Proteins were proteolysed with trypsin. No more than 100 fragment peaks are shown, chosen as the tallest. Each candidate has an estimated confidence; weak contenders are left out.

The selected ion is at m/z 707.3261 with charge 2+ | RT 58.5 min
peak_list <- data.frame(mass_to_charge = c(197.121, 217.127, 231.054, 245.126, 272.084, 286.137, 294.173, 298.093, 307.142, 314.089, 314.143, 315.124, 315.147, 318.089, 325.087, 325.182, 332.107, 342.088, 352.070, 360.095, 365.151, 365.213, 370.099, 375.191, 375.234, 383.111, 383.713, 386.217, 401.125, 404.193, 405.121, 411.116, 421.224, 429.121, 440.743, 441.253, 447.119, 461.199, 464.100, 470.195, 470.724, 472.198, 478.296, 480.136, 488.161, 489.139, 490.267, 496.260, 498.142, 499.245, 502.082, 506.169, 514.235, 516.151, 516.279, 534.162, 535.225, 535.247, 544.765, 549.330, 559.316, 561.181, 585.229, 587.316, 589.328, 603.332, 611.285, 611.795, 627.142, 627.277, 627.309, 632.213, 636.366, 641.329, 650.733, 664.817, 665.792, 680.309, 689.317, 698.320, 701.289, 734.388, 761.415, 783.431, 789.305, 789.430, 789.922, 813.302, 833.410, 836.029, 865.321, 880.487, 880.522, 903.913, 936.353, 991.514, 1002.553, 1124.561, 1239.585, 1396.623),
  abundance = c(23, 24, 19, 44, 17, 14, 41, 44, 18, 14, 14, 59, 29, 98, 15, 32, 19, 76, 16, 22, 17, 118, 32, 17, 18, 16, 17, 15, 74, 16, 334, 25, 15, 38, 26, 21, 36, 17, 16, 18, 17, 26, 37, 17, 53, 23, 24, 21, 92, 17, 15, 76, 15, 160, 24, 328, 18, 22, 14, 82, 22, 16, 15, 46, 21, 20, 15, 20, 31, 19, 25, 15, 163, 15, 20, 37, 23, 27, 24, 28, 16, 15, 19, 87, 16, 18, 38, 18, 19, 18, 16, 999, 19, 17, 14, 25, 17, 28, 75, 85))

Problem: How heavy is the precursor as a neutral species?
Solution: From (m/z − 1.00728) × 2 we get 1412.638 Da.

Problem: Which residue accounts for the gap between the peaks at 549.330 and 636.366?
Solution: Observed 87.036, residue mass 87.032, matched to serine (S).

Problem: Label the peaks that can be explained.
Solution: y2 294.173 | y3 365.213 | y4 478.296 | y5 549.330 | y6 636.366 | y7 783.431 | y8 880.487 | y8++ 440.743 | y10 1124.561 | y11 1239.585 | b4 405.121 | b5 534.162 | b8 865.321 | b9 936.353 | y7-NH3++ 383.713 | y9-H2O 991.514 | y9-H2O++ 496.260 | y11-H2O++ 611.285 | y11-NH3++ 611.795 | b3-H2O 272.084 | b5-H2O 516.151 | a5 506.169 | prec-H2O++ 698.320 | internal-PF 245.126 | internal-SDD 318.089 | internal-EPFS 461.199 | internal-PFSAL 516.279 | internal-PFSALA 587.316

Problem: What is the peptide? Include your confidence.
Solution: SSDDEPFSALAFK
Confidence: 99%
Not ruled out: none

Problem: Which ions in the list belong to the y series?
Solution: y2, y3, y4, y5, y6, y7, y8, y10 and y11.

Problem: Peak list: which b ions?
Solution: b4, b5, b8 and b9.

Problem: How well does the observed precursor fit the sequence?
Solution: m/z (calc) = 707.3303; error = -5.9 ppm.

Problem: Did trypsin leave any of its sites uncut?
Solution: The peptide contains none.